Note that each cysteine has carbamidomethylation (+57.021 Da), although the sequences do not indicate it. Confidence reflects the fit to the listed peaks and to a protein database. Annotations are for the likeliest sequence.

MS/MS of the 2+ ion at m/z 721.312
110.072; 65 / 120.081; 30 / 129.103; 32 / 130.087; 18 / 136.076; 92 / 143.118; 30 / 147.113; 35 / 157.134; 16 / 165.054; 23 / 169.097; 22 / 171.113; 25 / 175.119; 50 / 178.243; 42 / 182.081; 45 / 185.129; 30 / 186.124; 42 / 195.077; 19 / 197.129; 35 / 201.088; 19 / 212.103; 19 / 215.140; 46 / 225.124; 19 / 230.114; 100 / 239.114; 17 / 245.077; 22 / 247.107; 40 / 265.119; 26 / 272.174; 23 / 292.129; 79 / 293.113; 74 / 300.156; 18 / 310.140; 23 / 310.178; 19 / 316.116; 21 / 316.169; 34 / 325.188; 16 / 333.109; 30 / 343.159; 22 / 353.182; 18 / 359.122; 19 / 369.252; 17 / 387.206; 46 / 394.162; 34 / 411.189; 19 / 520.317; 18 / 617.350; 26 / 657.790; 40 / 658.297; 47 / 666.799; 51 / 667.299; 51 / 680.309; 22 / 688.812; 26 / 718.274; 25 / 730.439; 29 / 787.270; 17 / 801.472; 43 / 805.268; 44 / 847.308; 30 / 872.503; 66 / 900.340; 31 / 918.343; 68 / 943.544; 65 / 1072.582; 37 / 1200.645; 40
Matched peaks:
182.081 → y1 +Y
310.140 → y2 +Q
411.189 → y3 +T
171.113 → b2 +IG
343.159 → b4 +GD
718.274 → b7 +EMD
847.308 → b8 +E
918.343 → b9 +A
292.129 → y2-H2O
293.113 → y2-NH3
394.162 → y3-NH3
900.340 → b9-H2O
143.118 → a2
316.116 → DEA internal
359.122 → GGDE internal
136.076 → Y immonium
Proposed sequence: IGGDEMDEAITQY (prob. 0.99)
Chemical formula: C60H92N14O25S
Monoisotopic mass: 1440.6079 Da
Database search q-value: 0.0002

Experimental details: The specimen is from Moorella thermoacetica ATCC 39073. Experimental condition: strain: ATCC 39073. Proteins were subjected to digestion with trypsin. Which instrument and fragmentation? Orbitrap Fusion Lumos and HCD.